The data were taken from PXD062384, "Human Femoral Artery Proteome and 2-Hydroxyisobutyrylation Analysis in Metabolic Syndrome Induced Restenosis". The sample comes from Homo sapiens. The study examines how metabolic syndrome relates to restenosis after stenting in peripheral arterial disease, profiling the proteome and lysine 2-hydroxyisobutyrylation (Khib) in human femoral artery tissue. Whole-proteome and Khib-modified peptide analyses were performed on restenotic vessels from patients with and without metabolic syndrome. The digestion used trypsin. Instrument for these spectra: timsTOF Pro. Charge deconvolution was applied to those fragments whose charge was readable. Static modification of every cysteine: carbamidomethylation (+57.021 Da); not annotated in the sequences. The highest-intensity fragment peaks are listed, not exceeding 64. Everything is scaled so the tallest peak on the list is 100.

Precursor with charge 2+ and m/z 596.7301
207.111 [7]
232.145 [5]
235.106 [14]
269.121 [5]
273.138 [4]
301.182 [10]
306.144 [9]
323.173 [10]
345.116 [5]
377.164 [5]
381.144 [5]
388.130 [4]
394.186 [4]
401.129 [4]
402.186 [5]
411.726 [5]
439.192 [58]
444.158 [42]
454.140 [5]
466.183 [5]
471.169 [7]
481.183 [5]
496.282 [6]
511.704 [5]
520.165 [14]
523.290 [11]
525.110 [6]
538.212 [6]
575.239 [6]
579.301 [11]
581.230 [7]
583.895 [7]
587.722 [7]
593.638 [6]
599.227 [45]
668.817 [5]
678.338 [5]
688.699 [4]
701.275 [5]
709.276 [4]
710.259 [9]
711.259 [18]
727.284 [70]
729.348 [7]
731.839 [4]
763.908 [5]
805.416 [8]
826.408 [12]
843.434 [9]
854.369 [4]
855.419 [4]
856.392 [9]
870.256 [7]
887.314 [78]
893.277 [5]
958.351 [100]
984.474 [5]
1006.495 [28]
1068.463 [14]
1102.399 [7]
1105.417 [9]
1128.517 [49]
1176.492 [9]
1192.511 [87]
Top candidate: SFACQCPEGH
Est. probability: 99%
Explained intensity: 51%; Cleavages seen: 6 of 9; Protein match: Matrilin-2 (MATN2, O00339); Residues: 505-514; Species: Homo sapiens; Peptide ends: one end was not made by the enzyme
Peak labels:
207.111 [7] [a2]
232.145 [5] [?]
235.106 [14] [b2]
269.121 [5] [?]
273.138 [4] [?]
301.182 [10] [?]
306.144 [9] [b3]
323.173 [10] [?]
345.116 [5] [?]
377.164 [5] [?]
381.144 [5] [?]
388.130 [4] [?]
394.186 [4] [?]
401.129 [4] [?]
402.186 [5] [?]
411.726 [5] [?]
439.192 [58] [y4]
444.158 [42] [y7^2]
454.140 [5] [?]
466.183 [5] [b4]
471.169 [7] [y8-NH3^2]
481.183 [5] [?]
496.282 [6] [?]
511.704 [5] [?]
520.165 [14] [internal ACQC]
523.290 [11] [?]
525.110 [6] [?]
538.212 [6] [?]
575.239 [6] [?]
579.301 [11] [?]
581.230 [7] [?]
583.895 [7] [?]
587.722 [7] [prec-H2O^2]
593.638 [6] [?]
599.227 [45] [y5]
668.817 [5] [?]
678.338 [5] [?]
688.699 [4] [?]
701.275 [5] [?]
709.276 [4] [y6-H2O]
710.259 [9] [y6-NH3]
711.259 [18] [?]
727.284 [70] [y6]
729.348 [7] [?]
731.839 [4] [?]
763.908 [5] [?]
805.416 [8] [?]
826.408 [12] [?]
843.434 [9] [?]
854.369 [4] [?]
855.419 [4] [?]
856.392 [9] [?]
870.256 [7] [?]
887.314 [78] [y7]
893.277 [5] [?]
958.351 [100] [y8]
984.474 [5] [?]
1006.495 [28] [?]
1068.463 [14] [?]
1102.399 [7] [?]
1105.417 [9] [y9]
1128.517 [49] [?]
1176.492 [9] [?]
1192.511 [87] [?]